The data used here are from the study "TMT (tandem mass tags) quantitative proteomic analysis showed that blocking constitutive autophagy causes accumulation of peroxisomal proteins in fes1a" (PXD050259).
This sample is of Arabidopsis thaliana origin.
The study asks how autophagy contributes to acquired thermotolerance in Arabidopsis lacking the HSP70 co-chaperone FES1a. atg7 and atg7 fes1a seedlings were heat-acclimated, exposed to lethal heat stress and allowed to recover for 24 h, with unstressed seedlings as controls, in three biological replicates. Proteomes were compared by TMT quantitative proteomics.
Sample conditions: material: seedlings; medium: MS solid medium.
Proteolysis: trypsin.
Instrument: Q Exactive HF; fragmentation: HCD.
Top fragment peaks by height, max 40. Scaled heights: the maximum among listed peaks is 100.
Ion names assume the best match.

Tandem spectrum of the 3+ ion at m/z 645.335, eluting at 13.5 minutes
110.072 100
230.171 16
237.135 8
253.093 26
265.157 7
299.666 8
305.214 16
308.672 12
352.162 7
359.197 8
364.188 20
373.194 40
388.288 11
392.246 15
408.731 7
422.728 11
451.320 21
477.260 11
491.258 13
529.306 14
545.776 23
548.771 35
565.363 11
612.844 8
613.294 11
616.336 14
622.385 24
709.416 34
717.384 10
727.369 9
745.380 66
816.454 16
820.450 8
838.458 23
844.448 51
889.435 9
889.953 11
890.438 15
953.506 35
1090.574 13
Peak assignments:
y1: 451.32
y2: 565.36
y3: 622.39
y4: 709.42
y5: 838.46
y7++: 545.78
b1: 392.25
b2: 529.31
b2++: 265.16
b3: 616.34
b3++: 308.67
b4: 745.38
b4++: 373.19
b5: 844.45
b5++: 422.73
b6++: 491.26
b7++: 548.77
b8++: 613.29
y5-H2O: 820.45
b3-H2O++: 299.67
b4-H2O: 727.37
b4-H2O++: 364.19
a4: 717.38
a5: 816.45
internal-VH: 237.14
internal-HD: 253.09
internal-VHD: 352.16
H immonium: 110.07
cleaved tag: 305.21
Best match: [TMTpro]-SHSEVHDESGNK[TMTpro] 99%
Molecular formula: C68[13C]14H130N20[15N]4O29
Share of listed intensity explained: 82%
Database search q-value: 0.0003
Precursor neutral mass: 1932.983 Da